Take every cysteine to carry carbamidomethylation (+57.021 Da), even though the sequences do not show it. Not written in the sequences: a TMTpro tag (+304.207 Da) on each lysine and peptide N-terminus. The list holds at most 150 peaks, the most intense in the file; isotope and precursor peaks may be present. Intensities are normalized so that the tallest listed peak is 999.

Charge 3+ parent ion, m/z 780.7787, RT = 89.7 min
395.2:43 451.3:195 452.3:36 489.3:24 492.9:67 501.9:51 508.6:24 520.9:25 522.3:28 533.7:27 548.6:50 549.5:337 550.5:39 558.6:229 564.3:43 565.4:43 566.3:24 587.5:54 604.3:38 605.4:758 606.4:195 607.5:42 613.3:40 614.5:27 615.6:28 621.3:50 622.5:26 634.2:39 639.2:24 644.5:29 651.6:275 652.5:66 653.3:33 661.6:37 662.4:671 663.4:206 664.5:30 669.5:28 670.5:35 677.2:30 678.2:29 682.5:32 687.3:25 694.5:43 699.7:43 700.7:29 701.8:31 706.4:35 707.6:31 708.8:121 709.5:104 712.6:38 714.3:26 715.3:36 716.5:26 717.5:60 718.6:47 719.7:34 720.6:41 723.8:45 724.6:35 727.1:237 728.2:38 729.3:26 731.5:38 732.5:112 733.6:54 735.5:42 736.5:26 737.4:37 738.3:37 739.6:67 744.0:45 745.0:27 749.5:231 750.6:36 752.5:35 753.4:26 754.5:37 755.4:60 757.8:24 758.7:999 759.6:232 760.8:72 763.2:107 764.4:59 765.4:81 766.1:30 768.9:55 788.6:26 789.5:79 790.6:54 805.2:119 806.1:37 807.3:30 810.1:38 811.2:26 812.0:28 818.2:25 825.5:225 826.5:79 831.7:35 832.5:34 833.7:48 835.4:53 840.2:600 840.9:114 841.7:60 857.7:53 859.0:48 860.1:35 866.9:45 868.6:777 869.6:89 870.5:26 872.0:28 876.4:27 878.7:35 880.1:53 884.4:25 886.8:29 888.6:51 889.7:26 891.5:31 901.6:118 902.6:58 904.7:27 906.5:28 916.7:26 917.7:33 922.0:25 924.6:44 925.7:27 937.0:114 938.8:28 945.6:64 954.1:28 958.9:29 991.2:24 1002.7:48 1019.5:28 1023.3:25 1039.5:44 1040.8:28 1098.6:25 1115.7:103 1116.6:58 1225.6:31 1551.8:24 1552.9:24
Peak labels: 451.3 [y(1) +K], 605.4 [y(3) +PG], 662.4 [y(4) +G], 825.5 [y(5) +Y], 924.6 [y(6) +V], 1039.5 [y(7) +D], 1225.6 [y(8) +W], 717.5 [b(4)], 901.6 [b(6) +AL], 1002.7 [b(7) +T], 1115.7 [b(8) +I], 558.6 [b(8)^2], 651.6 [b(9)^2 +W], 708.8 [b(10)^2 +D], 758.7 [b(11)^2 +V], 840.2 [b(12)^2 +Y], 868.6 [b(13)^2 +G], 549.5 [b(8)-H2O^2], 749.5 [b(11)-H2O^2], 452.3 [y(1) iso1], 606.4 [y(3) iso1], 663.4 [y(4) iso1], 826.5 [y(5) iso1], 902.6 [b(6) iso1], 925.7 [y(6) iso1], 1116.6 [b(8) iso1]
Best candidate: NAQVALTIWDVYGPGK
Estimated probability: 99%
Other candidates: none in contention
Elemental formula: C96[13C]14H172N22[15N]4O29; Theoretical neutral mass: 2339.3135 Da; Explained intensity: 54%; Bonds covered: 10 of 15; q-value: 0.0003; Source protein: Phosphatidylinositol 3-kinase catalytic subunit type 3 (PIK3C3, Q8NEB9); Precursor neutral mass: 2339.314 Da; Order not fixed by the main ion series: N1-V4, A5-L6, P14-G15

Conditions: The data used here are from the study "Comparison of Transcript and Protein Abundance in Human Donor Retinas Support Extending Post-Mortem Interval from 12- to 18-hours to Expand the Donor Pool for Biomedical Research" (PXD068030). The analysed material came from Homo sapiens. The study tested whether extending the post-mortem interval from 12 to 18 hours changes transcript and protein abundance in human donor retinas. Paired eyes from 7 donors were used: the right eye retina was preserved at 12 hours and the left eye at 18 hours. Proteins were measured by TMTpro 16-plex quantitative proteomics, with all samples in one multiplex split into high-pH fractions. The sample was digested using trypsin. Mass spectrometer: Orbitrap Eclipse. Fragmentation method: CID. Low-resolution MS/MS; allow 0.5 m/z on fragment masses.